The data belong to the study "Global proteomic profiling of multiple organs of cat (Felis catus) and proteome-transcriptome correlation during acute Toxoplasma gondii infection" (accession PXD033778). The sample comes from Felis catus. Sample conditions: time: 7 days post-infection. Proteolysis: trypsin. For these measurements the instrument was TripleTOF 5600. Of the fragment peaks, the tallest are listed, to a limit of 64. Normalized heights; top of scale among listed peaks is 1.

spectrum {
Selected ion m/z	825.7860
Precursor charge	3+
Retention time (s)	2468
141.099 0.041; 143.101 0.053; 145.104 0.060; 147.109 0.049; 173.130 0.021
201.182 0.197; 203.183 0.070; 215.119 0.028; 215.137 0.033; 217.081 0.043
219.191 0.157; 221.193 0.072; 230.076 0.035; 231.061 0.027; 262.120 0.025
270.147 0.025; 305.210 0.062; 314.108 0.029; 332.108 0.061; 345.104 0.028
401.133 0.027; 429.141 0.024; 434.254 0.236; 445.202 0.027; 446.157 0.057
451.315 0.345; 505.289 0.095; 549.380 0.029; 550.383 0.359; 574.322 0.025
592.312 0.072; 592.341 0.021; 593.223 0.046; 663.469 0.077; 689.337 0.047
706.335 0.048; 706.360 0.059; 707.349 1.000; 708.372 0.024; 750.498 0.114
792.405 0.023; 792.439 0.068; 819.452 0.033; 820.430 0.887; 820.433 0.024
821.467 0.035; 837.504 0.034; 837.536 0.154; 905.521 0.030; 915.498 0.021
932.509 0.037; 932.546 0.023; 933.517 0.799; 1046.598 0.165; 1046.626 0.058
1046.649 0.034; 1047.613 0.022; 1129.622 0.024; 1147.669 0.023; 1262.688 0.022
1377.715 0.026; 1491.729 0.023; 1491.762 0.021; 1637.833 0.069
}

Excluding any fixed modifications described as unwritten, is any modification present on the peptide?
Yes. Modification list: an iTRAQ 8-plex tag on the N-terminus and an iTRAQ 8-plex tag on K17.

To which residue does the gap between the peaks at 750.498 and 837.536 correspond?
The match is serine (S): gap 87.038, residue mass 87.032.

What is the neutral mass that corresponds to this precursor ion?
It is 2474.336 Da, since (m/z − 1.00728) × 3 gives that value.

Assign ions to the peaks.
451.32 y1+
550.38 y2+
663.47 y3+
750.50 y4+
837.54 y5+
434.25 b1+
505.29 b2+
707.35 b4+
820.43 b5+
933.52 b6+
1046.60 b7+
1147.67 b8+
1262.69 b9+
1377.72 b10+
1491.76 b11+
706.36 y10-H2O++
819.45 y12-H2O++
574.32 b3-H2O+
689.34 b4-H2O+
915.50 b6-H2O+
1129.62 b8-H2O+
792.44 a5+
905.52 a6+
215.14 int LT
217.08 int TD
230.08 int DN
231.06 int DD
262.12 int NF
332.11 int TDD
345.10 int DDN
305.21 cleaved tag

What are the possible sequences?
[iTRAQ8plex]-EASDIILTDDNFSSIVK[iTRAQ8plex] (0.99)

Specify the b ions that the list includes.
b1, b2, b4, b5, b6, b7, b8, b9, b10 and b11.

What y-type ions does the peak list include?
y1, y2, y3, y4 and y5.

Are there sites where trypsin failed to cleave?
There are none.